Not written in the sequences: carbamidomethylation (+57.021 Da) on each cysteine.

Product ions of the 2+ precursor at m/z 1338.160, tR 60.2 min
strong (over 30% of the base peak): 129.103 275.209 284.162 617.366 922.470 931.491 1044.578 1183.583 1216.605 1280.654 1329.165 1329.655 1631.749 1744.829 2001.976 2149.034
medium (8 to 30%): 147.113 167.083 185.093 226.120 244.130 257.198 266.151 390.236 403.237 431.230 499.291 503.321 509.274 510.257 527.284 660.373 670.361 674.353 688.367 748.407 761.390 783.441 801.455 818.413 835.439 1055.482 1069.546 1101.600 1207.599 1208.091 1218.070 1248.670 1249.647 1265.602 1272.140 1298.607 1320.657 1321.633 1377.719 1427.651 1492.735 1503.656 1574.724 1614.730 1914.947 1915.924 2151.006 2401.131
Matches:
- DKPSVFSGLLGFEDNFSSMNLDKK: 0.99
Modifications: none | Chemical formula: C119H183N29O39S | Explained intensity: 87% | Observed mass: 2674.305 Da | Residues whose order the peaks leave open: P3-V5
Ions assigned:
129.103  y1-H2O
147.113  y1
167.083  internal-PS-H2O
185.093  internal-PS
226.120  b2-H2O
244.130  b2
257.198  y2-H2O
266.151  internal-PSV-H2O
275.209  y2
284.162  internal-PSV
390.236  y3
431.230  internal-PSVF
499.291  a5
503.321  y4
509.274  b5-H2O
510.257  b5-NH3
527.284  b5
617.366  y5
674.353  b6
748.407  y6
761.390  b7
818.413  b8
835.439  y7
922.470  y8
931.491  b9
1044.578  b10
1069.546  y9
1101.600  b11
1183.583  y10
1207.599  y22-H2O(2+)
1208.091  y22-NH3(2+)
1216.605  y22(2+)
1248.670  b12
1272.140  y23-NH3(2+)
1280.654  y23(2+)
1298.607  y11
1329.165  precursor-H2O(2+)
1329.655  precursor-NH3(2+)
1377.719  b13
1427.651  y12
1492.735  b14
1574.724  y13
1614.730  y14-NH3
1631.749  y14
1744.829  y15
1914.947  y17
2001.976  y18
2149.034  y19
2401.131  b22

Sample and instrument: Sample from Homo sapiens. Digestion protease: trypsin. The method of fragmentation was HCD.